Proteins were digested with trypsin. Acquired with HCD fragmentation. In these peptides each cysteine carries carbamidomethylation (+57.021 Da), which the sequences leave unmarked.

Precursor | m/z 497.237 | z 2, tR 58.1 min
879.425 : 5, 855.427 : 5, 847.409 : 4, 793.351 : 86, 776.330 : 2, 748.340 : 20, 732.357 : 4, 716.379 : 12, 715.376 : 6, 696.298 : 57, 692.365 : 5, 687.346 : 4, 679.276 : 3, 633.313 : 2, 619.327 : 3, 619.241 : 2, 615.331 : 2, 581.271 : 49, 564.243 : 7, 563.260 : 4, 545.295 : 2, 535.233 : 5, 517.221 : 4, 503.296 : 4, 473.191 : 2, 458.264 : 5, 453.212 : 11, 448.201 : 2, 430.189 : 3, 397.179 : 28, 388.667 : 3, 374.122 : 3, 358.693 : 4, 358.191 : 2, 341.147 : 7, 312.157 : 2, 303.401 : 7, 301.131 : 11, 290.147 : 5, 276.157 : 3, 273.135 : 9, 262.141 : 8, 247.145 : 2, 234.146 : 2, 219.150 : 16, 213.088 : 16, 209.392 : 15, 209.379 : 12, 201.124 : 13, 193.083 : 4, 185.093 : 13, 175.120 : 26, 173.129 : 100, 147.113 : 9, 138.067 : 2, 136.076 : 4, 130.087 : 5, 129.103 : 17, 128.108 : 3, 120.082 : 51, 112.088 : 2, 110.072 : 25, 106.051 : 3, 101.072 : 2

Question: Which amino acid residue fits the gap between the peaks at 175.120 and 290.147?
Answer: It works out to 115.027, which fits aspartate (D) (residue mass 115.027).

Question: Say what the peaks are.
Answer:
101.072: imm(Q)
112.088: imm(R-NH3)
136.076: imm(Y)
173.129: a2
175.120: y1
185.093: int(PD-CO)
201.124: b2
213.088: int(PD)
290.147: y2
341.147: int(PDQ)
388.667: y6-NH3(2+)
397.179: y6(2+)
453.212: y3
563.260: y4-H2O
564.243: y4-NH3
581.271: y4
619.241: int(PDQYD)
679.276: y5-NH3
696.298: y5
776.330: y6-NH3
793.351: y6

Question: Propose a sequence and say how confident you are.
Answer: SLPDQYDR (prob. 99%)

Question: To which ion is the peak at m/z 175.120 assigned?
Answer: m/z: 175.120 | Ion: y1 | Description: the last residue (R), charge 1+

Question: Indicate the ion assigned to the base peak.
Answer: You are looking at a2 at m/z 173.129, which corresponds to the first 2 residues (SL), charge 1+, minus CO.

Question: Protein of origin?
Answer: Uricase (Uro, P16163), residues 224 to 231 (other genes whose proteins hold it: 1).